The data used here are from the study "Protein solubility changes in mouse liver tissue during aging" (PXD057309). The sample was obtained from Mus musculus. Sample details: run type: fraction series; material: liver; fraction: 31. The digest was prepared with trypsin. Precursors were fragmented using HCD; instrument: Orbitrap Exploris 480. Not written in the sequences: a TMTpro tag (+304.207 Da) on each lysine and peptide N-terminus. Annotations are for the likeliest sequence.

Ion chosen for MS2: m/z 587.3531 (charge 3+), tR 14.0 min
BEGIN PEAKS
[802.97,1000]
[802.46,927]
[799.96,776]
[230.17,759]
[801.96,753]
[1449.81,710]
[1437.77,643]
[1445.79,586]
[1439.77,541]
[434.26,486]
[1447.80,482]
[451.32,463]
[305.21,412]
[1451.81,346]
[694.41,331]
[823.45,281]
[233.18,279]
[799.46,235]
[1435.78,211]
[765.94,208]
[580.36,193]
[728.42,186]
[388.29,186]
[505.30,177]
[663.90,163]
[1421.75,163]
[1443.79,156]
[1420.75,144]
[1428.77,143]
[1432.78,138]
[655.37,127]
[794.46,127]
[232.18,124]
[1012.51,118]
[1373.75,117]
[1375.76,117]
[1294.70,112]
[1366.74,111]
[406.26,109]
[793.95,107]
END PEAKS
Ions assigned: 451.32 is y1, 580.36 is y2, 694.41 is y3, 823.45 is y4, 663.90 is y6++, 434.26 is b1, 505.30 is b2, 655.37 is b6++, 406.26 is a1, 305.21 is cleaved tag
Matches:
  EAKENEK, probability 99%
Mods: only the fixed ones | Error: +4.4 ppm | Share of listed intensity explained: 21% | Backbone bonds with an ion: 6 of 6 | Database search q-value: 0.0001 | Neutral mass: 1759.037 Da | Order not fixed by the main ion series: none